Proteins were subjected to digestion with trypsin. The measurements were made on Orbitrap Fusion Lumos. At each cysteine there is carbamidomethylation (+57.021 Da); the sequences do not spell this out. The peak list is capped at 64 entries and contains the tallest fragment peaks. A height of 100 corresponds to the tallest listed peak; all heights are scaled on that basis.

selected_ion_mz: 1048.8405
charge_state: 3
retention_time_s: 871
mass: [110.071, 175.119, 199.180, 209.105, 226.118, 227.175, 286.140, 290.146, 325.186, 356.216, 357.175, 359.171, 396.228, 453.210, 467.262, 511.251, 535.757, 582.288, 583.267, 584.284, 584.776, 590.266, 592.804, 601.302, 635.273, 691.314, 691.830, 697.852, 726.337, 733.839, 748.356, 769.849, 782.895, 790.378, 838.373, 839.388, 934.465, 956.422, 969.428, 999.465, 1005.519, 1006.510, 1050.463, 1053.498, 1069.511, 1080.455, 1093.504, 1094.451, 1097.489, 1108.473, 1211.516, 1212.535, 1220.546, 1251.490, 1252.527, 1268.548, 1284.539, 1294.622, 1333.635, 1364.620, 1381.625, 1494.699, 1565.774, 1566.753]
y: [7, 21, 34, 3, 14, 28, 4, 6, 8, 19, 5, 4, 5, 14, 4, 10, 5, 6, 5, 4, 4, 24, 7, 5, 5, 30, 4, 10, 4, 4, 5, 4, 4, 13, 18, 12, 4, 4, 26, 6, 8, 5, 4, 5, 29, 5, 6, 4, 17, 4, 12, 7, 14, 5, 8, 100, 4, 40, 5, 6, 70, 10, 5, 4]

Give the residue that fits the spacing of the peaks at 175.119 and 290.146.
They sit 115.027 apart, and that matches aspartate (D) (residue mass 115.027).

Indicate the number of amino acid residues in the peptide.
Peptide length = 27 residues.

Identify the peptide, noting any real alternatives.
LLEMNLM[Oxidation]HAPQVADAILGNQMFTHYDR (confidence 98%)

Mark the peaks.
imm. H = 110.071, y1 = 175.119, a2 = 199.180, int(HA) = 209.105, int(PQ) = 226.118, b2 = 227.175, int(VAD) = 286.140, y2 = 290.146, int(PQV) = 325.186, b3 = 356.216, int(VADA) = 357.175, int(MNL) = 359.171, y3 = 453.210, int(PQVAD) = 511.251, int(PQVADA) = 582.288, b5-NH3 = 584.284, y4 = 590.266, b5 = 601.302, y5 = 691.314, b14++ = 790.378, y6 = 838.373, y7 = 969.428, b9-CH4SO = 1005.519, b9 = 1069.511, y8-NH3 = 1080.455, y8 = 1097.489, y9 = 1211.516, y10 = 1268.548, b11 = 1294.622, y11-NH3 = 1364.620, y11 = 1381.625, y12 = 1494.699, y13 = 1565.774